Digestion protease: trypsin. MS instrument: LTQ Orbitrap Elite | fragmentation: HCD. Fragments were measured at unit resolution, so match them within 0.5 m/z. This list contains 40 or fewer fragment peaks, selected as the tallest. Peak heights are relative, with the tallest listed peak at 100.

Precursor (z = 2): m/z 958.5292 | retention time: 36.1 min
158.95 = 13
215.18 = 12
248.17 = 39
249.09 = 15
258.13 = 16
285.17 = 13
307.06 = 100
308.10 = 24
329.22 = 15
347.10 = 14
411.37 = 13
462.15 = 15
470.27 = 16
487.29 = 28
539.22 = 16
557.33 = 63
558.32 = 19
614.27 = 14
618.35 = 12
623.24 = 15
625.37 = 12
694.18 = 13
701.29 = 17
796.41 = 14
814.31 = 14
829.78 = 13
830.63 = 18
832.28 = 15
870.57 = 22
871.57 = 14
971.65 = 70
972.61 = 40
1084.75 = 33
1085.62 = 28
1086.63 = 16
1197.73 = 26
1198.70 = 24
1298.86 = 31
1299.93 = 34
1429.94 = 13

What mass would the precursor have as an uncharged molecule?
1915.044 Da, found by subtracting 1.00728 from the m/z and multiplying the difference by 2.

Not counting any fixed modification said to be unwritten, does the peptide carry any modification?
No, there is none to report.

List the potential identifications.
1) SAVNDMTLITGQKPIVTK, 99%

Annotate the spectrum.
158.95: b2 | 248.17: y2 | 258.13: b3 | 329.22: y3-H2O | 347.10: y3 | 470.27: b5-NH3 | 487.29: b5 | 557.33: y5 | 558.32: y5 M+1 | 618.35: b6 | 701.29: b7-H2O | 796.41: y7-NH3 | 814.31: b8-H2O | 832.28: b8 | 870.57: y8 | 871.57: y8 M+1 | 971.65: y9 | 972.61: y9 M+1 | 1084.75: y10 | 1085.62: y10 M+1 | 1197.73: y11 | 1198.70: y11 M+1 | 1298.86: y12 | 1429.94: y13

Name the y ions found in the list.
y2, y3, y5, y8, y9, y10, y11, y12 and y13.

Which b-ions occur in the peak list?
b2, b3, b5, b6 and b8.